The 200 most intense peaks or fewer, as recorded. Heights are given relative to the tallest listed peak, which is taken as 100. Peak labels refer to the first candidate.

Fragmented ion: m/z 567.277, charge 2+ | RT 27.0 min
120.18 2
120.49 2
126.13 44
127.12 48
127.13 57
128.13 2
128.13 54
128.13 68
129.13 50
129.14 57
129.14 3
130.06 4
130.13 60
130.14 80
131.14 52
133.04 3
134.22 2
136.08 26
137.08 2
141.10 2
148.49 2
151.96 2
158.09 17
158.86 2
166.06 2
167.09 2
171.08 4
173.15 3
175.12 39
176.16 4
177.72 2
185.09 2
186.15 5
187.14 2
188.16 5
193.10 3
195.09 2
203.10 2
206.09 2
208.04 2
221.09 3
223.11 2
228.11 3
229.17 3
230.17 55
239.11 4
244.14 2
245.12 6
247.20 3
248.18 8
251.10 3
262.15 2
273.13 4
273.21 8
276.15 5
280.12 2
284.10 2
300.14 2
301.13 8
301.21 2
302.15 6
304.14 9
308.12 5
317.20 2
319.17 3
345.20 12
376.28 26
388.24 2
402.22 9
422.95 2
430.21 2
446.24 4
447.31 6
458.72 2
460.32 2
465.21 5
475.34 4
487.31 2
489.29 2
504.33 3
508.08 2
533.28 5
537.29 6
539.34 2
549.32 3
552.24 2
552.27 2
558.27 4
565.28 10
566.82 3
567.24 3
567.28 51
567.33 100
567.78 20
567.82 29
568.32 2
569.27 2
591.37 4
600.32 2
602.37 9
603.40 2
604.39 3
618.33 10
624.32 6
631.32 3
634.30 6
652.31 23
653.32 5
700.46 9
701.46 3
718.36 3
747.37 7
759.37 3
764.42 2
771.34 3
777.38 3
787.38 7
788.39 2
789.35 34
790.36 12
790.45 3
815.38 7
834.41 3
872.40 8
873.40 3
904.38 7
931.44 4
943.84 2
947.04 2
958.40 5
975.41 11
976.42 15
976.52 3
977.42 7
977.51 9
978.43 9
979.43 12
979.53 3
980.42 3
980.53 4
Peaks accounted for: 130.14 tag reporter | 128.13 tag reporter | 130.13 tag reporter | 127.13 tag reporter | 129.14 tag reporter | 230.17 intact tag | 128.13 tag reporter | 131.14 tag reporter | 567.28 prec++ | 129.13 tag reporter | 127.12 tag reporter | 126.13 tag reporter | 175.12 y1+ | 789.35 y7+ | 136.08 immonium Y | 652.31 b4+ | 567.78 prec++ M+1 | 158.09 y1-NH3+ | 790.36 y7+ M+1 | 345.20 b1+ | 565.28 b3+ | 402.22 b2+ | 872.40 b6+ | 815.38 b5+ | 787.38 a5+ | 245.12 y2-NH3+ | 634.30 b4-H2O+ | 537.29 a3+ | 302.15 y3-NH3+ | 624.32 a4+ | 465.21 y4-NH3+ | 308.12 int(GYS) | 653.32 b4+ M+1 | 558.27 prec-H2O++ | 129.14 tag reporter | 873.40 b6+ M+1 | 319.17 y3+ | 771.34 y7-H2O+ | 569.27 y5+ | 788.39 a5+ M+1 | 137.08 immonium Y M+1 | 552.24 y5-NH3+ | 128.13 tag reporter | 317.20 a1+ | 262.15 y2+ | 244.14 y2-H2O+
Peptide candidates:
  (+229.16)-DGYSYGSR (0.99)
PTMs: a TMT 6/10/11-plex tag on the N-terminus
Chemical formula: C46[13C]4H73N12[15N]O17
Intensity explained: 66%
Backbone bonds with an ion: 7 of 7
Species: Mus musculus
Order not fixed by the main ion series: none

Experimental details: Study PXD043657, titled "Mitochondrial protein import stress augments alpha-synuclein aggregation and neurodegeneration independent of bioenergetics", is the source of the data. Taxon: Mus musculus. Sample conditions: material: spinal cord, Triton X-100 insoluble fraction; extract: 0.5% Triton X-100 insoluble fraction. The protein sample was treated with trypsin for digestion. Data were collected on Orbitrap Fusion Lumos.